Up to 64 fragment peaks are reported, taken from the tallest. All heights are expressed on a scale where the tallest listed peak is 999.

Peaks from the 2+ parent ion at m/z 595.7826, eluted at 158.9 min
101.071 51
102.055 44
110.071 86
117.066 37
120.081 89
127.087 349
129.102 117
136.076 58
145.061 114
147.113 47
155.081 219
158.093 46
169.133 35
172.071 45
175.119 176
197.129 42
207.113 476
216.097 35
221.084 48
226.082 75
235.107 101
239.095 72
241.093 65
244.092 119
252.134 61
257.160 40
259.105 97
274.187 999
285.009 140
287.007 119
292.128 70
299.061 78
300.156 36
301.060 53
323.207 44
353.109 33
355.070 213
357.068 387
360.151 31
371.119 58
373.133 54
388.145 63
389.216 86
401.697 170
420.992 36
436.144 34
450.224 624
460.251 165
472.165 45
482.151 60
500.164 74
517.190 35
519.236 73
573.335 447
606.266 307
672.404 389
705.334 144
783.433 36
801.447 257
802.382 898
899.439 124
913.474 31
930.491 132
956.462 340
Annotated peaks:
- 175.119: y1 +R
- 519.236: y4 +C[Carbamidomethyl]SP
- 606.266: y5 +S
- 705.334: y6 +V
- 802.382: y7 +P
- 401.697: y7^2
- 899.439: y8 +P
- 450.224: y8^2
- 956.462: y9 +G
- 235.107: b2 +SF
- 292.128: b3 +G
- 158.093: y1-NH3
- 207.113: a2
- 252.134: internal GPP
- 120.081: imm(F)
Likeliest peptide: SFGPPVSC[Carbamidomethyl]SPR - high
Modified residues: carbamidomethylation on C8 | Molecular formula: C51H79N15O16S | Calculated monoisotopic mass: 1189.5550 Da | Error: -3.6 ppm | Explained intensity: 38% | Bond coverage: 7 of 10 | Protein match: Spermatogenesis-associated protein 31D1 (SPATA31D1, Q6ZQQ2) | Position in protein: 101-111 | Organism: Homo sapiens | Order not fixed by the main ion series: S1-F2, C8-P10
Likely also present: SGNEEVLADVR (2+, m/z 594.80): b2 145.061, b3 259.105, y2 274.187, b4 388.145, y3 389.216, y4 460.251, b5 517.190, y5 573.335, y6 672.404, y7 801.447, y8 930.491

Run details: The sample was sourced from Homo sapiens. The sample: material: ejaculated spermatozoa. The digestion used trypsin. Which fragmentation method? HCD.